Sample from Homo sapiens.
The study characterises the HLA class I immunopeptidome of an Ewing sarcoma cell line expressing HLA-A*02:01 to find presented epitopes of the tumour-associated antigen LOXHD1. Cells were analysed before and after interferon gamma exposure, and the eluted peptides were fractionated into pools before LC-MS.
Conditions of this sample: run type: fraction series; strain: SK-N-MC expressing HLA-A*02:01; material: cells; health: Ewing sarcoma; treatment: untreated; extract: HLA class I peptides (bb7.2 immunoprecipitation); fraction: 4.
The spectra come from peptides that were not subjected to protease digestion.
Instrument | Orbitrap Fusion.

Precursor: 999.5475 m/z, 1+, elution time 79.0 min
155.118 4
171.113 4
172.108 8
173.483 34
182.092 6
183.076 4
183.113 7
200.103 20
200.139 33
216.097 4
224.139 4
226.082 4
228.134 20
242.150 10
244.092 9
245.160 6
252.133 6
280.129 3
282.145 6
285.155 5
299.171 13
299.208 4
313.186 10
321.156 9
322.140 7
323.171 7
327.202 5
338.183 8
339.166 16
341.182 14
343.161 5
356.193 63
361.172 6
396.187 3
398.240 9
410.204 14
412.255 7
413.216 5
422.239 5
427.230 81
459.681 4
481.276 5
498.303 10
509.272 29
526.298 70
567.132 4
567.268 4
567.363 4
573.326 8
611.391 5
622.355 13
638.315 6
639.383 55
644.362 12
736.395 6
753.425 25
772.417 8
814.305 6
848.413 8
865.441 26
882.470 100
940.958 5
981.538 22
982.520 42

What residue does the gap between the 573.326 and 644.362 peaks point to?
Observed difference: 71.036. Matching residue: alanine (A). Residue mass: 71.037.

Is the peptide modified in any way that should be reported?
No modifications to list.

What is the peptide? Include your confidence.
NLQAVINEV, confident, 99%

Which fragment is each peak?
171.113  int AV
172.108  int QA-CO
200.103  int QA
200.139  a2
216.097  int NE-CO
226.082  int NE-H2O
228.134  b2
242.150  int LQ
244.092  int NE
299.171  int QAV
313.186  int LQA
327.202  int VIN
343.161  y3-H2O
356.193  b3
361.172  y3
398.240  int AVIN
410.204  b4-NH3
412.255  int LQAV
427.230  b4
498.303  a5
509.272  b5-NH3
526.298  b5
573.326  y5
611.391  a6
622.355  b6-NH3
639.383  b6
644.362  y6
736.395  b7-NH3
753.425  b7
772.417  y7
865.441  b8-NH3
882.470  b8
981.538  precursor-H2O
982.520  precursor-NH3

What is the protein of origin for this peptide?
Large ribosomal subunit protein uL1m (MRPL1, Q9BYD6), residues 270 to 278.